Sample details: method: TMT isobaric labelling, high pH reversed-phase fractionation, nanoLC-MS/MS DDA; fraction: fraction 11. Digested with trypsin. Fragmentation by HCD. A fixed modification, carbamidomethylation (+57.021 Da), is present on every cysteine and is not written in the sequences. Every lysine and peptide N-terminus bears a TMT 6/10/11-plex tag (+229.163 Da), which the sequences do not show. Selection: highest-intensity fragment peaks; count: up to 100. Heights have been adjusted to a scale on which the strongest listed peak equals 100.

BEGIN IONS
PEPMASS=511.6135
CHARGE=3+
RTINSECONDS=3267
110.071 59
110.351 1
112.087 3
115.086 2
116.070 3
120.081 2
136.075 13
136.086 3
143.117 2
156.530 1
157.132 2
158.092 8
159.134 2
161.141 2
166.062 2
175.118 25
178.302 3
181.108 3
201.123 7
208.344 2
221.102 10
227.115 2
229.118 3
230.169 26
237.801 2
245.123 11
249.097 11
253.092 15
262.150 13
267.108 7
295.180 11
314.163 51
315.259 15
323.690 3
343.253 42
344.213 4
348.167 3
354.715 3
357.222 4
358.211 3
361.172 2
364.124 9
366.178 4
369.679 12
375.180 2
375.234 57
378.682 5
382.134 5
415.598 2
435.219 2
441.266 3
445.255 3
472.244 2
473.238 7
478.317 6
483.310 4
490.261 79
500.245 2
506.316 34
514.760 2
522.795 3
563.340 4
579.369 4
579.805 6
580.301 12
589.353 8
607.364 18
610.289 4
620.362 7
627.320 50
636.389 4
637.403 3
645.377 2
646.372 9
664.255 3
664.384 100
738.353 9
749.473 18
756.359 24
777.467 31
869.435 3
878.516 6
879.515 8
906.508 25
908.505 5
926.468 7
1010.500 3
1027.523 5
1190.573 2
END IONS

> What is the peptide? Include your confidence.
LYTGLEHDLSR
Reliability: secure

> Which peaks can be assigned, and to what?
{"b4": 664.384, "y4": 490.261, "imm(H)": 110.071, "y3": 375.234, "y5²⁺": 314.163, "y5": 627.320, "b1": 343.253, "b2": 506.316, "b5": 777.467, "cleaved tag": 230.169, "y1": 175.118, "b6": 906.508, "y6": 756.359, "b3": 607.364, "a5": 749.473, "int HD": 253.092, "a1": 315.259, "y2": 262.150, "imm(Y)": 136.075, "y6-H2O²⁺": 369.679, "int EH-H2O": 249.097, "y2-NH3": 245.123, "int EHD-H2O": 364.124, "y6-H2O": 738.353, "b4-H2O": 646.372, "y1-NH3": 158.092, "b3-H2O": 589.353, "y8": 926.468, "int LS": 201.123, "y4-NH3": 473.238, "int EH": 267.108, "b8²⁺": 579.805, "a6": 878.516, "a2": 478.317, "int EHD": 382.134, "y9": 1027.523, "y6²⁺": 378.682, "y3-H2O": 357.222, "a4": 636.389, "int HDL": 366.178, "a3": 579.369, "y5-NH3": 610.289, "imm(R-NH3)": 112.087, "int DL": 229.118, "y3-NH3": 358.211, "y10": 1190.573, "int YTGL": 435.219}